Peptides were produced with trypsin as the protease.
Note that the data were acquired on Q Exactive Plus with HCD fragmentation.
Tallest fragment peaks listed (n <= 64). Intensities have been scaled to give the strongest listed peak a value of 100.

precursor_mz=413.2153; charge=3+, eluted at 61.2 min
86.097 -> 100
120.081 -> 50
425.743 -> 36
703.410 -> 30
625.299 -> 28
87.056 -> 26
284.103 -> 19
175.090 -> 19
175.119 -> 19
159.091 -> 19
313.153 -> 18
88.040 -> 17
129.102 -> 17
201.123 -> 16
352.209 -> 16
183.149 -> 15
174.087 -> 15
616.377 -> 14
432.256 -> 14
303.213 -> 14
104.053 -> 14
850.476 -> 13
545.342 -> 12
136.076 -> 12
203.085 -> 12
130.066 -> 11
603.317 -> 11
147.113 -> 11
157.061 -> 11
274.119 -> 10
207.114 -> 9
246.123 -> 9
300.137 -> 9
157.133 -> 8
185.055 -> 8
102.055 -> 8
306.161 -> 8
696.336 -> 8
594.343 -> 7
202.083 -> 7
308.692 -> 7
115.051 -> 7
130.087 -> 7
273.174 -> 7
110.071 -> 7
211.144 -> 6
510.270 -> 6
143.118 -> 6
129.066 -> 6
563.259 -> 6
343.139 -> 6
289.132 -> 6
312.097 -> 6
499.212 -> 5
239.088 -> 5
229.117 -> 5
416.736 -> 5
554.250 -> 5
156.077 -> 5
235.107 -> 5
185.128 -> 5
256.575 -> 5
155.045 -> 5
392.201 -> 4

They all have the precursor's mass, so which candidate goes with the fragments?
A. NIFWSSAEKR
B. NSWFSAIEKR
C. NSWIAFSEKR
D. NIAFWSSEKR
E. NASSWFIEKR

Chosen: B (NSWFSAIEKR).

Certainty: secure
Explained peaks: 86.097: immonium L/I, 87.056: a1, 102.055: immonium E, 120.081: immonium F, 157.133: int. AI-CO, 159.091: immonium W, 174.087: a2, 175.119: y1, 185.055: b2-NH3, 185.128: int. AI, 202.083: b2, 207.114: int. FS-CO, 235.107: int. FS, 246.123: int. SW-CO, 273.174: y4 2+, 274.119: int. SW, 303.213: y2, 308.692: y5 2+, 352.209: y6 2+, 416.736: y7-H2O 2+, 425.743: y7 2+, 432.256: y3, 510.270: y8-NH3 2+, 545.342: y4, 616.377: y5, 703.410: y6, 850.476: y7